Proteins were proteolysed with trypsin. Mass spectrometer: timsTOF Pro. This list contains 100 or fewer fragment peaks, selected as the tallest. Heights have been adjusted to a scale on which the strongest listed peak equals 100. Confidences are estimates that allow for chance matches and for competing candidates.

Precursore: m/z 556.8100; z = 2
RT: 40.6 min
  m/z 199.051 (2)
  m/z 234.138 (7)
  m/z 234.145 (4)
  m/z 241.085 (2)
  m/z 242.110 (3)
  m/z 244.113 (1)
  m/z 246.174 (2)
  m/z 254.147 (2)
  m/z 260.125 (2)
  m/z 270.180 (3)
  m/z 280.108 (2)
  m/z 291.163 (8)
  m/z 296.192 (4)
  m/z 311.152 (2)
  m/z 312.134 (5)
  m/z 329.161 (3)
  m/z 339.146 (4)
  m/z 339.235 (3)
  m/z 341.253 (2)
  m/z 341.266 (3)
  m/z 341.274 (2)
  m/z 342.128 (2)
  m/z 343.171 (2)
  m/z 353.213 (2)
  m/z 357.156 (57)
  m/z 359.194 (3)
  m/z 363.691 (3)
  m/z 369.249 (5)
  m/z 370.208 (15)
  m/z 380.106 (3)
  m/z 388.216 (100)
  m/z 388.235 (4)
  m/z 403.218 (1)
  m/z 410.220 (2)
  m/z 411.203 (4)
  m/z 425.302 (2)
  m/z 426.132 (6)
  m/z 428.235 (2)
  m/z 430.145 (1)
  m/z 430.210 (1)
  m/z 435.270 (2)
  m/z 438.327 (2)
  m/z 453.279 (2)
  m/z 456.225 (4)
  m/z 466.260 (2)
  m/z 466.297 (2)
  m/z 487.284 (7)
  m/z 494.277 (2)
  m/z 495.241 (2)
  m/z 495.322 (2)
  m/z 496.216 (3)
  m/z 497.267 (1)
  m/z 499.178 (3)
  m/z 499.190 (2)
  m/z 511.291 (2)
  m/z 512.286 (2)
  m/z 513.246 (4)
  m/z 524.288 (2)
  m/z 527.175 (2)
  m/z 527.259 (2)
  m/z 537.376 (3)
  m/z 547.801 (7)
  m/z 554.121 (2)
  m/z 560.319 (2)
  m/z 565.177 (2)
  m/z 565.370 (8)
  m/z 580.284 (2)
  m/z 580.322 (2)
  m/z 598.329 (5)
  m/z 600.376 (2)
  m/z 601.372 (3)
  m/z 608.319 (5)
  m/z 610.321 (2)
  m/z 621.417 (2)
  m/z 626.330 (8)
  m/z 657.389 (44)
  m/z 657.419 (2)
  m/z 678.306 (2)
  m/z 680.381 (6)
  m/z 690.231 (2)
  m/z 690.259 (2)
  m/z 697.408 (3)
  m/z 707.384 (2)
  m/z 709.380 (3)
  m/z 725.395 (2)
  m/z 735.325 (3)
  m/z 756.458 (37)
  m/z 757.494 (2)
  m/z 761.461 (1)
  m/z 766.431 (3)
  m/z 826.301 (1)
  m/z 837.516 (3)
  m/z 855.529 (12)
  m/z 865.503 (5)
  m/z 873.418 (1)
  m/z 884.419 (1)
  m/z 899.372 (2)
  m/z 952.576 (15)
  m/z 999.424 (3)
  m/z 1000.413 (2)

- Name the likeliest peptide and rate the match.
  C(cam)PVVGLVPGSK (near certain)

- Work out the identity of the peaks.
  234.145: y2 | 242.110: internal PGS | 254.147: internal VPG | 270.180: internal VGL | 291.163: y3 | 329.161: a3 | 339.146: b3-H2O | 353.213: internal PVVG | 357.156: b3 | 369.249: internal VVGL | 370.208: y4-H2O | 388.216: y4 | 456.225: b4 | 466.297: internal PVVGL | 487.284: y5 | 513.246: b5 | 547.801: precursor-H2O 2+ | 565.370: internal PVVGLV | 608.319: b6-H2O | 626.330: b6 | 657.389: y7 | 707.384: b7-H2O | 725.395: b7 | 756.458: y8 | 837.516: y9-H2O | 855.529: y9 | 952.576: y10

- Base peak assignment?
  The signal at m/z 388.216 is annotated y4: the last 4 residues (PGSK), charge 1+.

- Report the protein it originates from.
  Zona pellucida sperm-binding protein 3 (LOC113092455, A0A6P6NZ04, Carassius auratus), residues 152 to 162 (not unique: other genes encoding it, 19).